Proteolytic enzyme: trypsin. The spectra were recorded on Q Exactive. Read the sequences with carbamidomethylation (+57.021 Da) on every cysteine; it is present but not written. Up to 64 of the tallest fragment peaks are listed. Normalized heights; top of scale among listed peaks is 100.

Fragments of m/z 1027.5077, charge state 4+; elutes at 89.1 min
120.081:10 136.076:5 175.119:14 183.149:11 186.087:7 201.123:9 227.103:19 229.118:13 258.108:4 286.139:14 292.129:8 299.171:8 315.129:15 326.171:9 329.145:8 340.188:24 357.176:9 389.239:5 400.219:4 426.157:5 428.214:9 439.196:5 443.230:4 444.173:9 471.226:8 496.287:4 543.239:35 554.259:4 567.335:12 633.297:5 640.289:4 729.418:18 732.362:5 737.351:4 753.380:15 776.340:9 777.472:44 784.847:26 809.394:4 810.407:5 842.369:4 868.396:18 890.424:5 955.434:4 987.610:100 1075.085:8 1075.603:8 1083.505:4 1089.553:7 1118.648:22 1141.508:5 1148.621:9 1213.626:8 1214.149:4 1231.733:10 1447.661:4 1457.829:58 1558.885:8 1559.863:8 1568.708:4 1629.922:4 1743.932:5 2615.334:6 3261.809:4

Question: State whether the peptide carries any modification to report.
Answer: None to report.

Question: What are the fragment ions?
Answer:
ion	m/z
y1 +R	175.119
y5	567.335
y7 +PI	777.472
y7(2+)	389.239
y9 +PL	987.610
y10 +M	1118.648
y11 +L	1231.733
y13 +PE	1457.829
y13(2+)	729.418
y14 +T	1558.885
y15 +A	1629.922
y16 +N	1743.932
y22(2+)	1213.626
b2 +VE	229.118
b3 +G	286.139
b4 +A	357.176
b5 +A	428.214
b6 +D	543.239
b7 +P	640.289
b8 +L	753.380
b9 +D	868.396
b10 +S	955.434
b11 +Q	1083.505
a2	201.123
a5	400.219
internal-QG	186.087
internal-PE	227.103
internal-EGA	258.108
internal-GYA	292.129
internal-QGL	299.171
internal-GAAD	315.129
internal-DPL	326.171
internal-EGAA	329.145
internal-PEL	340.188
internal-FGYA	439.196
internal-PELM	471.226
F immonium	120.081
Y immonium	136.076
y14 isotope	1559.863

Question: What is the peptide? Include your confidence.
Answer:
* VEGAADPLDSQGAGDQGLMFGYAINATPELMPLPIALAHR (90%)

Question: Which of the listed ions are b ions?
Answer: b2, b3, b4, b5, b6, b7, b8, b9, b10 and b11.

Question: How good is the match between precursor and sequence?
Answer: The m/z should be 1027.5133 in theory, so the error is -5.5 ppm.

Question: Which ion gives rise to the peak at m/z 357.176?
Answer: m/z 357.176 is identified as b4, representing the first 4 residues (VEGA), charge 1+.